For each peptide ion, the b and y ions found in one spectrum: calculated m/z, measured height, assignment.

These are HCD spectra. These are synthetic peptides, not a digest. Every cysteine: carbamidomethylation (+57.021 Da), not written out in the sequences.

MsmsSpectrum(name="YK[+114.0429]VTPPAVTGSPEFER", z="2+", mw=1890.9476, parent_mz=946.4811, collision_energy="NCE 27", mass=[175.119, 406.208, 451.230, 505.277, 595.296, 606.325, 643.822, 677.325, 694.346, 703.377, 821.379, 864.949, 871.467, 922.427, 970.536, 1021.495, 1092.532, 1189.585, 1215.637, 1286.638, 1387.685, 1486.754], h=[1, 13, 1, 21, 2, 33, 44, 5, 2, 2, 5, 2, 1, 11, 5, 6, 3, 11, 2, 100, 38, 26], assignment=["y1", "b2", "y3", "b3", "y11^2", "b4", "y12^2", "y5", "y13^2", "b5", "y7", "y15^2", "b7", "y8", "b8", "y9", "y10", "y11", "b11", "y12", "y13", "y14"])

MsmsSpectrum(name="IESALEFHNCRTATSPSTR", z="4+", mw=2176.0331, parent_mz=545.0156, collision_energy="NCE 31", mass=[175.119, 230.629, 243.134, 363.199, 401.203, 460.251, 463.221, 512.244, 547.283, 555.258, 568.777, 592.953, 616.632, 625.799, 645.643, 648.331, 668.314, 688.657, 694.328, 719.368, 767.863, 820.416, 832.384, 888.926, 924.445], h=[5, 2, 39, 2, 9, 5, 9, 20, 4, 8, 10, 40, 22, 35, 100, 6, 1, 40, 59, 3, 81, 4, 70, 27, 7], assignment=["y1", "y4^2", "b2", "y3", "b4", "y4", "y12^3", "y13^3", "y5", "y14^3", "y10^2", "y15^3", "y16^3", "y11^2", "y17^3", "y6", "b18^3", "y18^3", "y12^2", "y7", "y13^2", "y8", "y14^2", "y15^2", "y16^2"])

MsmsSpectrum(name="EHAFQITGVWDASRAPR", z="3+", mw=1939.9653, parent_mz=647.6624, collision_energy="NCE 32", mass=[175.119, 267.109, 272.172, 329.193, 338.146, 343.209, 479.746, 485.214, 557.791, 608.315, 613.273, 657.379, 664.857, 726.357, 728.886, 772.406, 802.421, 837.939, 906.469, 958.485, 1215.623], h=[6, 45, 2, 16, 25, 3, 3, 3, 8, 28, 3, 12, 32, 2, 39, 2, 70, 100, 1, 3, 2], assignment=["y1", "b2", "y2", "y6^2", "b3", "y3", "y8^2", "b4", "y10^2", "y11^2", "b5", "y6", "y12^2", "b6", "y13^2", "y7", "y14^2", "y15^2", "y16^2", "y8", "y11"])

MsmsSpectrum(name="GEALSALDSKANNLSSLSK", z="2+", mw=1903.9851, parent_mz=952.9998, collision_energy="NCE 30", mass=[147.113, 187.071, 258.108, 371.193, 458.225, 529.262, 574.817, 632.331, 642.346, 688.873, 724.391, 757.373, 767.907, 824.449, 844.405, 859.968, 1061.595, 1148.627, 1263.654, 1376.738, 1447.775, 1534.807, 1647.891], h=[6, 36, 100, 16, 14, 23, 3, 3, 8, 7, 13, 7, 23, 17, 4, 12, 19, 44, 71, 39, 20, 34, 2], assignment=["y1", "b2", "b3", "b4", "b5", "b6", "y11^2", "y12^2", "b7", "y13^2", "y14^2", "b8", "y15^2", "y16^2", "b9", "y17^2", "y10", "y11", "y12", "y13", "y14", "y15", "y16"])

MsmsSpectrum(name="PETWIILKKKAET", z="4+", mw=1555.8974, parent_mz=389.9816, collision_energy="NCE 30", mass=[120.066, 227.103, 328.150, 352.719, 409.261, 448.240, 465.803, 479.954, 514.230, 522.345, 576.335, 627.314, 704.430, 817.514], h=[35, 43, 56, 14, 68, 15, 100, 3, 27, 21, 32, 3, 42, 16], assignment=["y1", "b2", "b3", "y6^2", "y7^2", "y4", "y8^2", "b12^3", "b4", "y9^2", "y5", "b5", "y6", "y7"])

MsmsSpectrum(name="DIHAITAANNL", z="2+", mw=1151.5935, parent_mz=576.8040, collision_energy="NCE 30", mass=[132.102, 229.118, 246.145, 360.188, 361.695, 366.177, 397.214, 437.214, 454.235, 462.749, 511.257, 550.298, 651.346, 722.383, 793.420, 907.463, 924.490, 1021.506], h=[21, 100, 8, 3, 3, 10, 5, 22, 5, 6, 13, 18, 11, 15, 19, 13, 39, 17], assignment=["y1", "b2", "y2", "y3", "b7^2", "b3", "b8^2", "b4", "b9^2", "y9^2", "b10^2", "b5", "b6", "b7", "b8", "b9", "y9", "b10"])

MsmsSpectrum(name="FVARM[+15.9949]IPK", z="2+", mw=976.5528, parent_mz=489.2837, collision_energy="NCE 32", mass=[147.113, 244.166, 247.144, 311.163, 357.250, 366.215, 367.705, 415.749, 474.282, 621.318, 660.386, 731.423, 734.402, 830.492], h=[15, 100, 14, 12, 2, 5, 3, 11, 8, 23, 3, 26, 58, 5], assignment=["y1", "y2", "b2", "b5^2", "y3", "y6^2", "b6^2", "y7^2", "b4", "b5", "y5", "y6", "b6", "y7"])

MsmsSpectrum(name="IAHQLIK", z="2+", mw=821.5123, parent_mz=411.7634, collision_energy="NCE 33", mass=[147.113, 185.128, 225.627, 260.197, 319.703, 322.187, 355.221, 373.281, 450.246, 501.340, 563.330, 638.398, 676.414, 709.436], h=[87, 15, 2, 18, 73, 30, 52, 14, 100, 31, 63, 41, 3, 47], assignment=["y1", "b2", "b4^2", "y2", "y5^2", "b3", "y6^2", "y3", "b4", "y4", "b5", "y5", "b6", "y6"])